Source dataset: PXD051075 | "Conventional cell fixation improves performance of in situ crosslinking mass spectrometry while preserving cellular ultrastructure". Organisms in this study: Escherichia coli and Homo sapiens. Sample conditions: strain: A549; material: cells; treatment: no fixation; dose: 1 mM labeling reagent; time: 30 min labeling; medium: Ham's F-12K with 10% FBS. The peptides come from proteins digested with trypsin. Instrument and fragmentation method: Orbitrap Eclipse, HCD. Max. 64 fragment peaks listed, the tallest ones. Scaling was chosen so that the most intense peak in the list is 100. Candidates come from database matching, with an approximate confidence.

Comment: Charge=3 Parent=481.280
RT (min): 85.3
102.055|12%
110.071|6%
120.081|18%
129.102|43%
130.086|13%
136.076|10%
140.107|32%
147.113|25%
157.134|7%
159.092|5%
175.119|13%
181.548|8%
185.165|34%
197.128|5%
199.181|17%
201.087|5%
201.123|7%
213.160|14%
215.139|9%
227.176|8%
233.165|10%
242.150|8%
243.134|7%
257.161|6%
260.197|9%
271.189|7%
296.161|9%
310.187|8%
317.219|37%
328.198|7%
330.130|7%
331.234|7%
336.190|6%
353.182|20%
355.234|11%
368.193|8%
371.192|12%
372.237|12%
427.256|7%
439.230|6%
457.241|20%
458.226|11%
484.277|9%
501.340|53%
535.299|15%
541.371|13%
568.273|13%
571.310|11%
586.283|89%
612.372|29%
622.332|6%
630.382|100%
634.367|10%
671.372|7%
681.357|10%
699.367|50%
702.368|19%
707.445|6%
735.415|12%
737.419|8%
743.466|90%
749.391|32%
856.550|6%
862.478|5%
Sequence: GAKAEEILEK[+56.0262]GLK (confidence 0.90)
Chemical formula: C64H112N16O21 | Intensity explained: 71% | Precursor neutral mass: 1440.818 Da | Order not shown by the fragments: G1-K3
Peak assignments:
102.055|12% imm E
110.071|6% unknown
120.081|18% b3-H2O²⁺
129.102|43% y1-H2O
130.086|13% y1-NH3
136.076|10% unknown
140.107|32% unknown
147.113|25% y1
157.134|7% unknown
159.092|5% unknown
175.119|13% unknown
181.548|8% unknown
185.165|34% unknown
197.128|5% unknown
199.181|17% int IL-CO
201.087|5% int AE
201.123|7% unknown
213.160|14% unknown
215.139|9% int EI-CO
227.176|8% int IL
233.165|10% unknown
242.150|8% int K[+56.0262]G
243.134|7% int EI
257.161|6% b3
260.197|9% y2
271.189|7% unknown
296.161|9% unknown
310.187|8% b4-H2O
317.219|37% y3
328.198|7% b4
330.130|7% int AEE
331.234|7% unknown
336.190|6% unknown
353.182|20% int EK[+56.0262]G-H2O
355.234|11% int K[+56.0262]GL
368.193|8% unknown
371.192|12% int EK[+56.0262]G
372.237|12% y6²⁺
427.256|7% int LEK[+56.0262]
439.230|6% b5-H2O
457.241|20% b5
458.226|11% int KAEE
484.277|9% int LEK[+56.0262]G
501.340|53% y4
535.299|15% unknown
541.371|13% unknown
568.273|13% b6-H2O
571.310|11% unknown
586.283|89% b6
612.372|29% y5-H2O
622.332|6% unknown
630.382|100% y5
634.367|10% unknown
671.372|7% a7
681.357|10% b7-H2O
699.367|50% b7
702.368|19% unknown
707.445|6% unknown
735.415|12% unknown
737.419|8% unknown
743.466|90% y6
749.391|32% unknown
856.550|6% y7
862.478|5% unknown